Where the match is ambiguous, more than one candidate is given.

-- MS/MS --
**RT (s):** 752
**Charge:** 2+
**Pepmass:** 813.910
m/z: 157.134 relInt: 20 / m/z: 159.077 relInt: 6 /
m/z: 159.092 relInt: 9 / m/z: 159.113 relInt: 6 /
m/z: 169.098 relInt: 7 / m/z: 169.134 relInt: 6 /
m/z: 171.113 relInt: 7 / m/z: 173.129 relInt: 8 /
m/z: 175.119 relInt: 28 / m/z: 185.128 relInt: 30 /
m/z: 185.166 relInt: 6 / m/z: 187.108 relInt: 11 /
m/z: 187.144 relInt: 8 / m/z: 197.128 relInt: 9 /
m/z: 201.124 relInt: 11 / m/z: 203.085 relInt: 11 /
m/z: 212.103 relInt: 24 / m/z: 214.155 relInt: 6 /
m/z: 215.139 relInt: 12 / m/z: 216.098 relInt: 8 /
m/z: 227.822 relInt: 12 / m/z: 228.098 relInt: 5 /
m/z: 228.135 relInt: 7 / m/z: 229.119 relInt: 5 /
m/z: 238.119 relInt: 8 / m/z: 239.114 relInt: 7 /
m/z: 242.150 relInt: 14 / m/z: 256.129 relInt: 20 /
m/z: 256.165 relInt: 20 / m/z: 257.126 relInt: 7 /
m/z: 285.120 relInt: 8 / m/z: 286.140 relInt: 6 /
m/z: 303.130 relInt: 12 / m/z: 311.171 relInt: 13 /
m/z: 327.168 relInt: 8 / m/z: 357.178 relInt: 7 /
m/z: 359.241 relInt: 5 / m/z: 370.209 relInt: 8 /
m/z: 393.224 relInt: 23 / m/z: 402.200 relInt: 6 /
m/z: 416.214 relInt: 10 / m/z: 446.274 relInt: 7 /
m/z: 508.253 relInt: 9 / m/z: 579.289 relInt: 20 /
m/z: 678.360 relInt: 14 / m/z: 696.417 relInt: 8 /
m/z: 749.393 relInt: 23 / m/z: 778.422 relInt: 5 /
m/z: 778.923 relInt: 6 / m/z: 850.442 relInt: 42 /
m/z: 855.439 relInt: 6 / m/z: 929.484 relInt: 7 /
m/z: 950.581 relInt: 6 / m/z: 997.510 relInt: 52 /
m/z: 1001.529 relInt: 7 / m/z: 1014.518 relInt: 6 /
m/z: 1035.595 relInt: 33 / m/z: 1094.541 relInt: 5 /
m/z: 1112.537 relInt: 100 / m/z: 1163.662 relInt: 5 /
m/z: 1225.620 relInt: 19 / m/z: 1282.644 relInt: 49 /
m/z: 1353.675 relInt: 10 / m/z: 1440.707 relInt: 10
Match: VSSAGIDFTAVADFAR
Assignment confidence: near certain
Modified residues: none; Elemental formula: C72H111N19O24; Theoretical neutral mass: 1625.8049 Da; Intensity explained: 60%; Backbone bonds with an ion: 13 of 15; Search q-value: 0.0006
Explained peaks: 159.077 -> int(SA), 159.113 -> a2, 169.098 -> b2-H2O, 171.113 -> int(GI), 175.119 -> y1, 187.108 -> b2, 201.124 -> int(ID-CO), 216.098 -> int(SAG), 229.119 -> int(ID), 242.150 -> int(AGI), 256.129 -> b3-H2O, 286.140 -> int(GID), 303.130 -> int(SSAG), 327.168 -> b4-H2O, 357.178 -> int(AGID), 393.224 -> y3, 402.200 -> b5, 508.253 -> y4, 579.289 -> y5, 678.360 -> y6, 749.393 -> y7, 850.442 -> y8, 997.510 -> y9, 1112.537 -> y10, 1225.620 -> y11, 1282.644 -> y12, 1353.675 -> y13, 1440.707 -> y14

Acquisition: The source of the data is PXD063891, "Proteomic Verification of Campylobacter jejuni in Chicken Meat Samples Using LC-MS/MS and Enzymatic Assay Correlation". Colonies lysed in urea or SDS loading buffer with heat, short SDS-PAGE stacking into one band, in-gel trypsin digestion, desalting; nanoLC C18 20-min gradient, Orbitrap Exploris 240 positive mode DDA. Conditions of this sample: material: bacterial colonies isolated from retail chicken meat; medium: selective agar, microaerobic, 37 °C; extract: whole-cell lysate, in-gel trypsin digest. For digestion, trypsin was used. MS used: Orbitrap Exploris 240.